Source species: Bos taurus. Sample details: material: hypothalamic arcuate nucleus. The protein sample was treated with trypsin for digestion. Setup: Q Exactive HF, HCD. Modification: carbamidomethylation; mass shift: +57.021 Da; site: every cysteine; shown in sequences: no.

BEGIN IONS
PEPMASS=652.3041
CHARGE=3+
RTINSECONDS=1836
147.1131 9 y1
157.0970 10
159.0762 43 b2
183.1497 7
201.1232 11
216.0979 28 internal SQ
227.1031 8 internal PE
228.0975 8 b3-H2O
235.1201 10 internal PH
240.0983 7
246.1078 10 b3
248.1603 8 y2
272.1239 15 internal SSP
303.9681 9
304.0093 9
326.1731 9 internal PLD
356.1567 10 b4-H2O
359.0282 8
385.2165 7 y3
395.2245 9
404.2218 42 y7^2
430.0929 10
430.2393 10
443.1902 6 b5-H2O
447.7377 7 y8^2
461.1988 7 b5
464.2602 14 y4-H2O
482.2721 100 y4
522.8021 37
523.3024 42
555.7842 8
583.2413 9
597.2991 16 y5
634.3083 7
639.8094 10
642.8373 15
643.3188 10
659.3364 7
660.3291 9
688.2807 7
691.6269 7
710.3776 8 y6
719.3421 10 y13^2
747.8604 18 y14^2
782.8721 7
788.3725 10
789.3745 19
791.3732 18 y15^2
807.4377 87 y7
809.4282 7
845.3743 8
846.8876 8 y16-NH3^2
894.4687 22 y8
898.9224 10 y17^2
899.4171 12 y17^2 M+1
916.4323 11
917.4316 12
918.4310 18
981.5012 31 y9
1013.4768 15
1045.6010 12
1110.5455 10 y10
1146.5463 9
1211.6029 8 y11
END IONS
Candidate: SASQSGPETESSPLDPHTK (firm)
PTMs: none | Share of listed intensity explained: 61% | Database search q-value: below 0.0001 | Stretches of unproven order: S1-A2, P7-E8